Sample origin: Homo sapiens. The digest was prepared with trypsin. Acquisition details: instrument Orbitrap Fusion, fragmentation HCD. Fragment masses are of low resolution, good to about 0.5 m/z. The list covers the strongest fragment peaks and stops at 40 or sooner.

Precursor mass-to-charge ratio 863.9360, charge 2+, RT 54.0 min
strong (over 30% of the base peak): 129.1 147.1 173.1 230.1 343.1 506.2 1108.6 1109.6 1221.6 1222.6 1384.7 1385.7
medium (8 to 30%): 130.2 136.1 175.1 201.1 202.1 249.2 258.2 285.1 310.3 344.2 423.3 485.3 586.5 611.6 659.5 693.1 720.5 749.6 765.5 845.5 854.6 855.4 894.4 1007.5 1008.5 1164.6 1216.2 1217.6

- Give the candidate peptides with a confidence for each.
  #1 NDLYITIERGEFEK [confident, 99%]

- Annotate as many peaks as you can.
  {"129.1": "y1-H2O", "136.1": "Y immonium", "147.1": "y1", "230.1": "b2", "258.2": "y2-H2O", "343.1": "b3", "423.3": "y3", "506.2": "b4", "611.6": "y10++", "693.1": "y11++", "720.5": "b6", "749.6": "y12++", "765.5": "y6", "894.4": "y7", "1007.5": "y8", "1008.5": "y8 isotope", "1108.6": "y9", "1221.6": "y10", "1222.6": "y10 isotope", "1384.7": "y11", "1385.7": "y11 isotope"}

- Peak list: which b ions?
  b2, b3, b4 and b6.

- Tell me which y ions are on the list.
  y1, y3, y6, y7, y8, y9, y10, y11 and y12.

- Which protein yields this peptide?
  Dedicator of cytokinesis protein 4 (DOCK4, Q8N1I0), residues 402 to 415.

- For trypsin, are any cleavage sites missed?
  The sequence shows 1: after R9.